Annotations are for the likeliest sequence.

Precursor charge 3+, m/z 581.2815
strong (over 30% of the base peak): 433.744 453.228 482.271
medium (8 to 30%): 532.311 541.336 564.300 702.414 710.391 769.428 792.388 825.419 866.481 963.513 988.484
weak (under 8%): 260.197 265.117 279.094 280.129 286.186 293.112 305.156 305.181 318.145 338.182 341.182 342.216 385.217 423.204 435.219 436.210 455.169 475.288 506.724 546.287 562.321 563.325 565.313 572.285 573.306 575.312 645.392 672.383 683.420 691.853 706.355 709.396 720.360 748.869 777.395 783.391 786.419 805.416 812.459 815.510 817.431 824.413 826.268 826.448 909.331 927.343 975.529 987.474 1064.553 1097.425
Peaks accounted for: y3 at 305.181, y5 at 475.288, y6 at 532.311, y7 at 645.392, y8 at 702.414, y9 at 815.510, y16 2+ at 691.853, y17 2+ at 720.360, y18 2+ at 748.869, y19 2+ at 792.388, b12 at 927.343, y19-H2O 2+ at 783.391, b12-H2O at 909.331
Call: GTSGGGGGTGDTIGIGGIGTK with a sodium ion in place of a proton (+21.982 Da) (unlocalised) - fairly confident, 90%
Neutral mass: 1740.823 Da

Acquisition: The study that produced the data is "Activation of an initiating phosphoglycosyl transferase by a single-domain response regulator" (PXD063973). Material from Myxococcus xanthus DK 1622 was analysed. Recorded for this sample: strain: DK1622 background; material: cells. The sample was digested using trypsin. Setup: Orbitrap Exploris 480, HCD.